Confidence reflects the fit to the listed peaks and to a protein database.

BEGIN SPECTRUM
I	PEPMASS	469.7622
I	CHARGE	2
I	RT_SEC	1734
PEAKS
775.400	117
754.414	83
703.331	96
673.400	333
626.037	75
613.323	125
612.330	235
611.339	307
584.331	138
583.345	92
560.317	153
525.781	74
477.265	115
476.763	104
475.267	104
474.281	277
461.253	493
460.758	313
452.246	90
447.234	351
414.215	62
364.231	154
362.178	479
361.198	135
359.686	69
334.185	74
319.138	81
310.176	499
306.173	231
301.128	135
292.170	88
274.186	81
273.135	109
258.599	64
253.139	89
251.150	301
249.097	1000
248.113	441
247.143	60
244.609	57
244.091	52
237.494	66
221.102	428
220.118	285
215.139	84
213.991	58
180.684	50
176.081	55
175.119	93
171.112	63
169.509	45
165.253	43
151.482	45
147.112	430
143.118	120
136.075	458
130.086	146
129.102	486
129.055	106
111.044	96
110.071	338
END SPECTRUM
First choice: QHLLHYK
Certainty: 99%
Not ruled out: -
Monoisotopic mass: 937.5134 Da
Mass error: -3.8 ppm
Observed mass: 937.510 Da
Order not fixed by the main ion series: Q1-H2
Annotated peaks: 249.097 b2-NH3, 310.176 y2, 461.253 precursor-NH3 2+, 129.102 y1-H2O, 362.178 b3-NH3, 136.075 Y immonium, 248.113 b2-H2O, 147.112 y1, 447.234 y3, 110.071 H immonium, 673.400 y5, 460.758 precursor-H2O 2+, 611.339 b5-H2O, 251.150 int. HL, 474.281 b4-H2O, 612.330 b5-NH3, 306.173 b5-H2O 2+, 364.231 int. HLL, 560.317 y4, 130.086 y1-NH3, 301.128 int. HY, 361.198 b3-H2O, 273.135 int. HY-CO, 475.267 b4-NH3, 414.215 int. LHY

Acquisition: Source species: Homo sapiens. Peptides were produced with trypsin as the protease. Which fragmentation method? HCD.